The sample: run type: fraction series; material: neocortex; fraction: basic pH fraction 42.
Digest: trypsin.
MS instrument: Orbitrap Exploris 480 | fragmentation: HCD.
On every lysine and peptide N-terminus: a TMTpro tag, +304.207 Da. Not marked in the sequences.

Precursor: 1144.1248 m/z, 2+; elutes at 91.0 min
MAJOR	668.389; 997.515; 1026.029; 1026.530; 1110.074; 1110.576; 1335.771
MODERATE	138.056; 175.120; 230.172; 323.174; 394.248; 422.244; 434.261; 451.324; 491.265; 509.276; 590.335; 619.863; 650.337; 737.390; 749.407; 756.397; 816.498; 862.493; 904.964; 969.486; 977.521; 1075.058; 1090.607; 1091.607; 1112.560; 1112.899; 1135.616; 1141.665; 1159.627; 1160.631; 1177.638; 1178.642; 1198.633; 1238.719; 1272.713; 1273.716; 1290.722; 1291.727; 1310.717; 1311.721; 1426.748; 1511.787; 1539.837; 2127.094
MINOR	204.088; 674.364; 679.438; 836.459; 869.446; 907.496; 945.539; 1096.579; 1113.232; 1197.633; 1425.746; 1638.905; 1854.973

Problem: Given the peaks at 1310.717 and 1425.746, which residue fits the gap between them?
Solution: The gap amounts to 115.029; the matching residue is aspartate (D) at residue mass 115.027.

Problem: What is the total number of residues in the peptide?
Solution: 19 residues.

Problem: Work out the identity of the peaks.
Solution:
- 175.120: y1
- 674.364: y7
- 997.515: y10
- 1197.633: y12
- 1310.717: y13
- 1425.746: y14
- 434.261: b1
- 650.337: b3
- 749.407: b4
- 862.493: b5
- 977.521: b6
- 1090.607: b7
- 1177.638: b8
- 1290.722: b9
- 1159.627: b8-H2O
- 1272.713: b9-H2O
- 1135.616: prec-NH3(2+)
- 1091.607: b7 M+1
- 1160.631: b8-H2O M+1
- 1178.642: b8 M+1
- 1273.716: b9-H2O M+1
- 1291.727: b9 M+1

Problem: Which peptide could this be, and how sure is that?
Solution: ESEVLDLSIPPEAAATGQR
Est. probability: 99%

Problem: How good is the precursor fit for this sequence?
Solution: Error +14.1 ppm vs. calculated m/z 1144.1087.